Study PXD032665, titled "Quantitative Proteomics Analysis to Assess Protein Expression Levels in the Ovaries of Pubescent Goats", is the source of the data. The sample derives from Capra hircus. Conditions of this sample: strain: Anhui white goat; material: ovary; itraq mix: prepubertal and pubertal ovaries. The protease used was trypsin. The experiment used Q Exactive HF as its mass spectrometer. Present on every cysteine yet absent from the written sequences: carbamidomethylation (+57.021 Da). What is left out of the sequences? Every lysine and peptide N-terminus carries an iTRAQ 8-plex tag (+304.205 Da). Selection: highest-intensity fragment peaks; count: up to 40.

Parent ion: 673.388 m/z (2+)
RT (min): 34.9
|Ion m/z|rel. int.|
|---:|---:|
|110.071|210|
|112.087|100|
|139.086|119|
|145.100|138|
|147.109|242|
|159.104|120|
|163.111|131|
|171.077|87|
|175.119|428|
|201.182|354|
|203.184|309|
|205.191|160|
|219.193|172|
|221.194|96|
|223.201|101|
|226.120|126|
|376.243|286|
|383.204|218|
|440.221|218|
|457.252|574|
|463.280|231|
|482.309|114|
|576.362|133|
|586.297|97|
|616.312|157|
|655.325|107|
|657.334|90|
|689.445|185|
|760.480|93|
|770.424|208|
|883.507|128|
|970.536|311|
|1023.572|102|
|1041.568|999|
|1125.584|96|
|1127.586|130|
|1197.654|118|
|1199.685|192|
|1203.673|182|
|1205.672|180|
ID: ASILAEGPQR
Conf.: 0.99
Modifications: only the fixed ones; Chemical formula: C51[13C]7H100N17[15N]O18; Theoretical neutral mass: 1344.7668 Da; Share of listed intensity explained: 41%; Cleavages seen: 7 of 9; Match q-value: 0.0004; Organism: Capra hircus; Measured neutral mass: 1344.761 Da; Residues whose order the peaks leave open: G7-Q9
Peak labels:
- 112.087: imm. R-NH3
- 175.119: y_1
- 376.243: b_1
- 383.204: y_3-NH3
- 440.221: y_4-NH3
- 457.252: y_4
- 463.280: b_2
- 576.362: b_3
- 586.297: y_5
- 657.334: y_6
- 689.445: b_4
- 760.480: b_5
- 770.424: y_7
- 883.507: y_8
- 970.536: y_9